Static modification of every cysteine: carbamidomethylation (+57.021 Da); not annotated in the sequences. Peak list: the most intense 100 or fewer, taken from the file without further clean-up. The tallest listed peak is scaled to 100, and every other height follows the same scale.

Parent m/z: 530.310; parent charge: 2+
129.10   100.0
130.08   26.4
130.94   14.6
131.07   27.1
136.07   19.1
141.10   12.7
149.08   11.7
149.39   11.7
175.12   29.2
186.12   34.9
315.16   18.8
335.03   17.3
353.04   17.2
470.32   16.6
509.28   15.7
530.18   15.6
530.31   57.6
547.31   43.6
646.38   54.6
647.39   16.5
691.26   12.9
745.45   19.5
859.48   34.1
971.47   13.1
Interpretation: VTNVVTVTAR (0.90)
Chemical formula: C45H82N14O15 | Matched intensity: 31% | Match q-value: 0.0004 | Precursor neutral mass: 1058.605 Da | Residues the ladder does not order: V1-T2, T6-A9
Ions assigned: 175.12 is y1 | 315.16 is b3 | 547.31 is y5 | 646.38 is y6 | 745.45 is y7 | 859.48 is y8

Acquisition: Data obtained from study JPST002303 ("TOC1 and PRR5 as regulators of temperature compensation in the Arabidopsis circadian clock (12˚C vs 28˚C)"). The analysed material came from Arabidopsis thaliana. Proteins were cut into peptides with trypsin. Acquisition: HCD on Orbitrap Exploris 480.